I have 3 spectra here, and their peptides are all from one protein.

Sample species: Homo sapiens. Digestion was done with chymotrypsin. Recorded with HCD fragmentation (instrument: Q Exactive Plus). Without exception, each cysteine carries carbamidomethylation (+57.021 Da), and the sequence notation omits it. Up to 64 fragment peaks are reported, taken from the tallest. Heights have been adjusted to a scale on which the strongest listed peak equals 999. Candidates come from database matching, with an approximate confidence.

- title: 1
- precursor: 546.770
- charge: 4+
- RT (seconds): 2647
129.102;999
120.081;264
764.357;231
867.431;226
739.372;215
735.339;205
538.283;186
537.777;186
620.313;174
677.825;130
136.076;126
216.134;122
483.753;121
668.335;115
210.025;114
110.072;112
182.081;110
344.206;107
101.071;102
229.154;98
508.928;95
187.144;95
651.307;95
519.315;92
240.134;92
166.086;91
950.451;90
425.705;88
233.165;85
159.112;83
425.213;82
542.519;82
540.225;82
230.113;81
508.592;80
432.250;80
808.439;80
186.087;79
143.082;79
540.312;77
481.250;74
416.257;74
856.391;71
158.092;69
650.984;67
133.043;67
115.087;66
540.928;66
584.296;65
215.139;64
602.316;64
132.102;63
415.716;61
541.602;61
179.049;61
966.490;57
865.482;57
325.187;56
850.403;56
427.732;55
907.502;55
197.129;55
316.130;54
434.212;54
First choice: SKEKEIDDCLVQAKDRSY
Confidence: 99%
Peak identities:
  101.071 imm. Q
  133.043 imm. C(cam)
  136.076 imm. Y
  182.081 y1
  216.134 b2
  415.716 b7^2+
  425.213 y3
  425.705 y7-NH3^2+
  483.753 y8^2+
  542.519 parent-NH3^4+
  584.296 b5-H2O
  602.316 b5
  620.313 y10^2+
  651.307 y5-NH3
  668.335 y5
  677.825 y11^2+
  735.339 y12^2+
  739.372 y6
  850.403 y7-NH3
  856.391 y14^2+
  867.431 y7
  966.490 y8

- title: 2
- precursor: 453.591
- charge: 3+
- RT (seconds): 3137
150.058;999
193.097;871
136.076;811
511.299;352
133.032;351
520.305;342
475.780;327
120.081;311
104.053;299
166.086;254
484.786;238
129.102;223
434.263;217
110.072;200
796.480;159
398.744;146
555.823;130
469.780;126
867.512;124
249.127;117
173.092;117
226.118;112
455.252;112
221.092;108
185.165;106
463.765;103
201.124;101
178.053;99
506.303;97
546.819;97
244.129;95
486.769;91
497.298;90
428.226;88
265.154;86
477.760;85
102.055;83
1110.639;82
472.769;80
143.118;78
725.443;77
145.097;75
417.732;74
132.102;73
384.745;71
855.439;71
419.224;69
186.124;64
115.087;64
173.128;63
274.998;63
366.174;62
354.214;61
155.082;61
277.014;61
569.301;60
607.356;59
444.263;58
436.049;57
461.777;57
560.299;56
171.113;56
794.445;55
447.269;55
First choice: GKRGLNVAATAAVM
Confidence: 99%
Peak identities:
  104.053 imm. M
  150.058 y1
  186.124 b2
  226.118 int(AAT-H2O)
  244.129 int(AAT)
  249.127 y2
  398.744 b8^2+
  434.263 b9^2+
  475.780 b10-H2O^2+
  484.786 b10^2+
  511.299 b11-H2O^2+
  520.305 b11^2+
  546.819 b12-H2O^2+
  555.823 b12^2+
  725.443 b7
  796.480 b8
  867.512 b9
  1110.639 b12

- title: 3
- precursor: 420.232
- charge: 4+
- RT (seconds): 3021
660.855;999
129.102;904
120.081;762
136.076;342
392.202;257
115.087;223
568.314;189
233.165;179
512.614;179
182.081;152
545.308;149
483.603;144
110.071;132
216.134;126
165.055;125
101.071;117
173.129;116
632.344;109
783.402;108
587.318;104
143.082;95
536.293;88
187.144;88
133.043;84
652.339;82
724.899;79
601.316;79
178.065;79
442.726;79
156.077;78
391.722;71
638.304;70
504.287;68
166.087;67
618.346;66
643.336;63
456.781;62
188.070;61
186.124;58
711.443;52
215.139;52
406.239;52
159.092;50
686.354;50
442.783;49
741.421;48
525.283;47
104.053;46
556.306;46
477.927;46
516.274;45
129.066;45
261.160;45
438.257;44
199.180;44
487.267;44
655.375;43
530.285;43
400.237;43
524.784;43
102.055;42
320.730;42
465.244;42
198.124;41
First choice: AASKGQGALSERLRSF
Confidence: 99%
Peak identities:
  101.071 imm. Q
  102.055 imm. E
  115.087 a2
  120.081 imm. F
  143.082 b2
  166.087 y1
  483.603 y13^3+
  504.287 y8^2+
  512.614 y14^3+
  525.283 b6-H2O
  536.293 y15^3+
  568.314 y10^2+
  632.344 y11^2+
  652.339 y12-NH3^2+
  660.855 y12^2+
  724.899 y13^2+

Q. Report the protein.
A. Receptor expression-enhancing protein 1 (REEP1, Q9H902).

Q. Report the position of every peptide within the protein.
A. SKEKEIDDCLVQAKDRSY (98-115), GKRGLNVAATAAVM (122-135), AASKGQGALSERLRSF (136-151).

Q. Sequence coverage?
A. Coverage: 48 of 201 residues, 24%.